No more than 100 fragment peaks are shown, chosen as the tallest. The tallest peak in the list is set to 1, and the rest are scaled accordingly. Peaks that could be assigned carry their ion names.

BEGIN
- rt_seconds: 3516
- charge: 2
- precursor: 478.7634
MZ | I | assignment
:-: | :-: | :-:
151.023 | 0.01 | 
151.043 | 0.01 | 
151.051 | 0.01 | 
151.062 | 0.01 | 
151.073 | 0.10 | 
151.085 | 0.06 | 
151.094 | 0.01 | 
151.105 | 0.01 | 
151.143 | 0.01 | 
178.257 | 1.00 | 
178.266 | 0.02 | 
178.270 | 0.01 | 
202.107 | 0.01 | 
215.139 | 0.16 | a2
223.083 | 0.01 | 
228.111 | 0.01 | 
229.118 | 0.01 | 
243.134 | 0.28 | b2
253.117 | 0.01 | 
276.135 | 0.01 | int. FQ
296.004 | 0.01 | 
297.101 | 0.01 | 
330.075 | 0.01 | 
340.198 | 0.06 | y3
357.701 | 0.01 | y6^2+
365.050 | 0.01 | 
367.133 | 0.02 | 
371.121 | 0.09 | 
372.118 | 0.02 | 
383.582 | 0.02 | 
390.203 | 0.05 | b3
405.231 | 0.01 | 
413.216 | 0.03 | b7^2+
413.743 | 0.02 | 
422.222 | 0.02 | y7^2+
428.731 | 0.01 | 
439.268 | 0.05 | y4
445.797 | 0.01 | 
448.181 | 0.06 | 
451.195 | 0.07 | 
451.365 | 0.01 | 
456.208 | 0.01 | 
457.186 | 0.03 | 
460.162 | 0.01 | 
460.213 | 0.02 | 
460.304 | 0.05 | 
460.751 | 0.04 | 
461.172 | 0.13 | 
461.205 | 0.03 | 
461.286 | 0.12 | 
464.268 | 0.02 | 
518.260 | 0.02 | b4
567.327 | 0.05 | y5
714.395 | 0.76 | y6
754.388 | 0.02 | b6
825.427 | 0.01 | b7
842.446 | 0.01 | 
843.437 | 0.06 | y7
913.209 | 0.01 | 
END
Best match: IEFQVHAL
Reliability: high
Not ruled out: none found
Modified residues: none
Molecular formula: C45H69N11O12
Monoisotopic mass: 955.5127 Da
Precursor error: -0.5 ppm
Explained intensity: 42%
Bond coverage: 7 of 7
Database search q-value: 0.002
Source protein: Zinc finger protein 106 (ZNF106, Q9H2Y7)
Precursor neutral mass: 955.512 Da

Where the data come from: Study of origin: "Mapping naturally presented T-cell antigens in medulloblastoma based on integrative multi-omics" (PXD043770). The sample material stems from Homo sapiens. Experimental condition: material: brain tumor tissue; clinical group: medulloblastoma; extract: HLA class I immunoprecipitation (W6/32). The experiment did not involve protease digestion of the sample. Fragmentation was carried out by CID, with Orbitrap Fusion Lumos as the instrument.